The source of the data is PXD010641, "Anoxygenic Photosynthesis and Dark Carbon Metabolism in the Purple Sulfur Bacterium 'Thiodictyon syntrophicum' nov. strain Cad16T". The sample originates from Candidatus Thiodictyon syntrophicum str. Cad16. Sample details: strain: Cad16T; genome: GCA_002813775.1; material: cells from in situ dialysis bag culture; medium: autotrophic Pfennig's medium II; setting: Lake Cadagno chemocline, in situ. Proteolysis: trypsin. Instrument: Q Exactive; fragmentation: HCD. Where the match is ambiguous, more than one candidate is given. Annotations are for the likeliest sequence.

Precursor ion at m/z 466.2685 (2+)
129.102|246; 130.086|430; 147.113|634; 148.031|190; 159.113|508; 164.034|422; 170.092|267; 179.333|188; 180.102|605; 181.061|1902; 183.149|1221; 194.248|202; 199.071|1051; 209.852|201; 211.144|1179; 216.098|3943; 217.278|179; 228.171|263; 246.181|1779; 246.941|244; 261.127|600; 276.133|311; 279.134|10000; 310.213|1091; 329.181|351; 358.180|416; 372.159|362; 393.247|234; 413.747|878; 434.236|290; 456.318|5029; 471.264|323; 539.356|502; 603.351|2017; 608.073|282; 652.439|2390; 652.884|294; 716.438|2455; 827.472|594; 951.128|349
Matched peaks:
* 129.10 = y1-H2O
* 130.09 = y1-NH3
* 147.11 = y1
* 183.15 = int PI-CO
* 199.07 = b2-NH3
* 211.14 = int PI
* 216.10 = b2
* 228.17 = y2-H2O
* 246.18 = y2
* 261.13 = int IM[Oxidation]
* 310.21 = int PIV
* 329.18 = b3
* 358.18 = int IM[Oxidation]P
* 456.32 = y4
* 471.26 = int IM[Oxidation]PI
* 539.36 = y5-CH4SO
* 603.35 = y5
* 652.44 = y6-CH4SO
* 716.44 = y6
* 827.47 = y7-NH3
Best hit: SQIM[Oxidation]PIVK (prob. 99%)
Mass error: +1.7 ppm; Share of listed intensity explained: 60%; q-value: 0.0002; From protein: Acetyl-CoA acetyltransferase (THSYN_06770, A0A2K8U520); Protein positions: 198-205; Stretches of unproven order: S1-Q2, P5-I6